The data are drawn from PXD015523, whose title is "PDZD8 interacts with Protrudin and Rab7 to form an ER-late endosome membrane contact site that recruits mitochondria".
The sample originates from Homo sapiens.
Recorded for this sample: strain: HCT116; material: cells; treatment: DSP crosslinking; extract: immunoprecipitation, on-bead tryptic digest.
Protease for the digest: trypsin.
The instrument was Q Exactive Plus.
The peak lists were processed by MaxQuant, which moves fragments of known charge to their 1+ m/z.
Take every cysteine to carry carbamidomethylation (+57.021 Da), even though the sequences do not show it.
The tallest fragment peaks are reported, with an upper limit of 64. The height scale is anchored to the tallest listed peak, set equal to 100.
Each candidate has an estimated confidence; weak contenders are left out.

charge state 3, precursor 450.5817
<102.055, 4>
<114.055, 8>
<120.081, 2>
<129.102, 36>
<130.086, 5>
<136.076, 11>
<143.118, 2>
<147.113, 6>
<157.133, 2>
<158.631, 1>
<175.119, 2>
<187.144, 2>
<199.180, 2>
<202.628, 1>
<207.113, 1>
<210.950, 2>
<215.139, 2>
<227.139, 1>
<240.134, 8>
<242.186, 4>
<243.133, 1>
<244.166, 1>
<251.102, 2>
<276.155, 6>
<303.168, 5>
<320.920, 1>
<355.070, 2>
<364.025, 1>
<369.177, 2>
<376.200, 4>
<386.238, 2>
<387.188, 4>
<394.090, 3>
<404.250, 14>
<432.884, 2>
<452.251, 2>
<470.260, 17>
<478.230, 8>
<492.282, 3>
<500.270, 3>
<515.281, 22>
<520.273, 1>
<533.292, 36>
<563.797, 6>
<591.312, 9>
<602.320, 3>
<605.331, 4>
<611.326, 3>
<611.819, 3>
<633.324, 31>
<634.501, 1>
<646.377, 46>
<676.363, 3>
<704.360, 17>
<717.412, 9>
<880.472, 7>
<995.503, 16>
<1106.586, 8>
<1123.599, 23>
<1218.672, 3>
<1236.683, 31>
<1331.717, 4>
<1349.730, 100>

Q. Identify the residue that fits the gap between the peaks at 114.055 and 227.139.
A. That is a gap of 113.084, so it matches leucine or isoleucine (L/I) (residue mass 113.084).

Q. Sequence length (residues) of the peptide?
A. Residue count: 11.

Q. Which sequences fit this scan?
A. (+42.01)-ALKDYALEKEK [99%]

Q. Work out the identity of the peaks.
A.
* 1349.730 = p
* 646.377 = y5
* 129.102 = y1-H2O
* 533.292 = y4
* 633.324 = b5
* 1236.683 = y10
* 1123.599 = y9
* 515.281 = y4-H2O
* 704.360 = b6
* 470.260 = b4
* 995.503 = y8
* 404.250 = y3
* 136.076 = immonium Y
* 717.412 = y6
* 114.055 = b1
* 478.230 = internal-KDYA
* 880.472 = y7
* 147.113 = y1
* 276.155 = y2
* 130.086 = y1-NH3
* 102.055 = immonium E
* 387.188 = internal-EKE
* 605.331 = a5
* 242.186 = internal-LK
* 602.320 = b10(2+)
* 500.270 = internal-LEKE
* 676.363 = a6
* 1218.672 = y10-H2O
* 369.177 = internal-EKE-H2O
* 386.238 = y3-H2O
* 215.139 = internal-LE-CO
* 452.251 = b4-H2O
* 243.133 = internal-LE
* 227.139 = b2
* 520.273 = internal-LKDY
* 202.628 = y3(2+)